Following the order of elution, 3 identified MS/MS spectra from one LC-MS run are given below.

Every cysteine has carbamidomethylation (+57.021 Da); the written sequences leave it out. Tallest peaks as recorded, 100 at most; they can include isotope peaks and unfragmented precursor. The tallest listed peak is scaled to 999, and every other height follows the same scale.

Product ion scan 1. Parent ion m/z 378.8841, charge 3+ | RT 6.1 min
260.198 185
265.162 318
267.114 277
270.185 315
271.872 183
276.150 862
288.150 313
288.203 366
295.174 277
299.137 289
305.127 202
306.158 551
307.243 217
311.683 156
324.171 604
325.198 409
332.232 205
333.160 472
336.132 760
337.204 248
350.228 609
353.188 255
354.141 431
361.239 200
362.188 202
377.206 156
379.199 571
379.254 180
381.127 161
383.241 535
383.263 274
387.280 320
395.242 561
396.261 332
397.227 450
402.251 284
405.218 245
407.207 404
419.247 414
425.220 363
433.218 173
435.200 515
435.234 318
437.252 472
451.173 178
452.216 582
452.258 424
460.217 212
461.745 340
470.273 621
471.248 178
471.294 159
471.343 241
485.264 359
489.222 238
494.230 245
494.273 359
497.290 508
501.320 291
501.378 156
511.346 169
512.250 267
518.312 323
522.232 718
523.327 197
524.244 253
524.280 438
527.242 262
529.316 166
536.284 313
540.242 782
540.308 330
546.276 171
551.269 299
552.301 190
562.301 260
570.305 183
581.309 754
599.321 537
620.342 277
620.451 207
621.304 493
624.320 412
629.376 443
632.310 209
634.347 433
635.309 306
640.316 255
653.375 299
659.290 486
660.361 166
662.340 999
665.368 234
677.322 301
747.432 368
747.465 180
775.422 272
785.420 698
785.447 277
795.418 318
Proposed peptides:
1) LVHSVESHVK (high)
Precursor neutral mass: 1133.630 Da
Residues the ladder does not order: L1-V2, H8-K10
Interpreted peaks: 383.241 y3, 470.273 y4, 599.321 y5, 785.420 y7, 461.745 y8(2+), 437.252 b4, 665.368 b6, 452.258 y4-18, 581.309 y5-18, 419.247 b4-18, 518.312 b5-18

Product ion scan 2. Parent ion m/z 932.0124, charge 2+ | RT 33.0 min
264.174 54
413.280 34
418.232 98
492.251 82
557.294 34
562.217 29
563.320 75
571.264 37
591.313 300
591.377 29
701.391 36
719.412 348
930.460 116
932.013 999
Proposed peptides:
1) KYAEVKPALTNMVEAAK (fairly high)
Protein: 5-methyltetrahydropteroyltriglutamate--homocysteine S-methyltransferase (LOC123397666, A0A8I6XN02)
Protein positions: 739-755
Precursor neutral mass: 1862.010 Da
Residues the ladder does not order: K1-E4, P7-V13, E14-K17
Interpreted peaks: 418.232 y4, 492.251 b4, 591.313 b5, 719.412 b6, 701.391 b6-18, 264.174 a2, 563.320 a5

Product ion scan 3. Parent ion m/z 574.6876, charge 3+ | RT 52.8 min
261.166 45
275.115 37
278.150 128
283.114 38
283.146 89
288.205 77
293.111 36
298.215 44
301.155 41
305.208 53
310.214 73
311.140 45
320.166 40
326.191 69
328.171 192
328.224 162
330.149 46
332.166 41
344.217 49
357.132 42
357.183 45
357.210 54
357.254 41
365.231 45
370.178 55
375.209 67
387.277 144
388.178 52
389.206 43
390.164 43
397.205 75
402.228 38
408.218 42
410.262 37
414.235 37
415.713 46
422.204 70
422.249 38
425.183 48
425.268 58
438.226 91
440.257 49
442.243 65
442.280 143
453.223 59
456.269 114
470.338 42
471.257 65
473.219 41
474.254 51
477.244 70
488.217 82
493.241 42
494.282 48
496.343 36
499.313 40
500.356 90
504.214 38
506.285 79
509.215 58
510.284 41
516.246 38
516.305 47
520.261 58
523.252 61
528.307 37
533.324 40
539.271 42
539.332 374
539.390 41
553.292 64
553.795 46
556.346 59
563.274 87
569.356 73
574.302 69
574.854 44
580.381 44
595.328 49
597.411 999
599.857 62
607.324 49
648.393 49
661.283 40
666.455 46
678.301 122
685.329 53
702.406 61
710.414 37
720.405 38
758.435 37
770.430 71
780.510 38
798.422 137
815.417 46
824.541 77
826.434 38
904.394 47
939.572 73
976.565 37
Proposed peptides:
1) TIIPVMKDNIPIVIR (high)
Precursor neutral mass: 1721.041 Da
Residues the ladder does not order: T1-I3, P4-V5, M6-K7, N9-I10, I14-R15
Interpreted peaks: 288.205 y2, 387.277 y3, 500.356 y4, 597.411 y5, 824.541 y7, 939.572 y8, 599.857 y10(2+), 328.224 b3, 580.381 y5-17, 310.214 b3-18, 328.171 internal-PVM, 456.269 internal-PVMK, 471.257 internal-KDNI

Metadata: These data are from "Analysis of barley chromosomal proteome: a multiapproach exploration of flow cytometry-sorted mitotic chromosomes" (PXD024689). The biological source of the sample is Hordeum vulgare. The study characterises the proteome of barley mitotic metaphase chromosomes purified by flow cytometric sorting, testing several nuclease-assisted protein extraction and peptide fractionation protocols. Enrichment of chromosomal proteins was assessed against the original root-tip homogenate and the chromosome-depleted fraction. Recorded for this sample: strain: Morex. Digested with trypsin. The measurements were made on maXis.